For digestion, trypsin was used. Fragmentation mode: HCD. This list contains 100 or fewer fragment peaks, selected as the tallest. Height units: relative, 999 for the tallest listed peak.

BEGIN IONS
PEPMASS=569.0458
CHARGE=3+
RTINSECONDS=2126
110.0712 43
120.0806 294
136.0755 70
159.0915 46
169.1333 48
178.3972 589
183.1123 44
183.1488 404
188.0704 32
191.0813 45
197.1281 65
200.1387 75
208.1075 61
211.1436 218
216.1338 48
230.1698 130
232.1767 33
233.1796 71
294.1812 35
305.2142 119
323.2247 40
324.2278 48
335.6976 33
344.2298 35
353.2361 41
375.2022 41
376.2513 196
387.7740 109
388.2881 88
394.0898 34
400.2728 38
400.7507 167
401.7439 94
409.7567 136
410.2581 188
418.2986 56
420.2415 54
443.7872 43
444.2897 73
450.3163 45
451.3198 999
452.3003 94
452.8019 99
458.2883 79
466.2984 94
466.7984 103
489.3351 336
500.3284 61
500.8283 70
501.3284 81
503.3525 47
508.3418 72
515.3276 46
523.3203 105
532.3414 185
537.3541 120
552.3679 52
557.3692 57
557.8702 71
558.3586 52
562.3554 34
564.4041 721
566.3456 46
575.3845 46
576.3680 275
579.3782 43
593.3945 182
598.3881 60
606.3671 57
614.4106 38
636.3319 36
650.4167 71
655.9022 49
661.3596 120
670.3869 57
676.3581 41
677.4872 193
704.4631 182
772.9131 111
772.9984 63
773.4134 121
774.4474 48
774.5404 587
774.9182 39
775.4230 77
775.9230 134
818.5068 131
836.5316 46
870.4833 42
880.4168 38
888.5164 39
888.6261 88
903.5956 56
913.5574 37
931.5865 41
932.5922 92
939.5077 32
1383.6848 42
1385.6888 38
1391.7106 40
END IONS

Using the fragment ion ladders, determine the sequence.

The precursor at m/z 569.0458, charge 3+, has a neutral mass of 1704.116 Da.

y ladder (C-terminus first), start = water + proton (19.018):
y1 451.3198: +432.3020 = K(+304.21)
y2 564.4041: +113.0843 = L/I
y3 677.4872: +113.0831 = L/I
y4 774.5404: +97.0532 = P
MH+ exceeds the last y ion by 930.58, corresponding to residues left unassigned

Take a proton (1.007) as the start and read the b series from the N-terminus:
b? 704.4631: +703.4558 = residues left unassigned
b? 818.5068: +114.0437 = N
b? 931.5865: +113.0797 = L/I

These singly charged ions give only part of the sequence: [gap 703.4558]NLPLLK[TMTpro]. Read L as L or I.

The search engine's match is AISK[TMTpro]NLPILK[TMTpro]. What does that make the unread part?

The gap of 703.4558 is AISK[TMTpro], calculated 703.455.
Its calculated mass is 1704.116 Da, and the precursor gives 1704.116.

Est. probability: 99%
Ions assigned: 451.32 y1; 564.40 y2; 677.49 y3; 774.54 y4; 387.77 y4^2; 704.46 b4; 818.51 b5; 409.76 b5^2; 931.59 b6; 466.30 b6^2; 400.75 b5-18^2; 903.60 a6; 324.23 int(LPI); 305.21 cleaved tag; 466.80 b6^2 M+1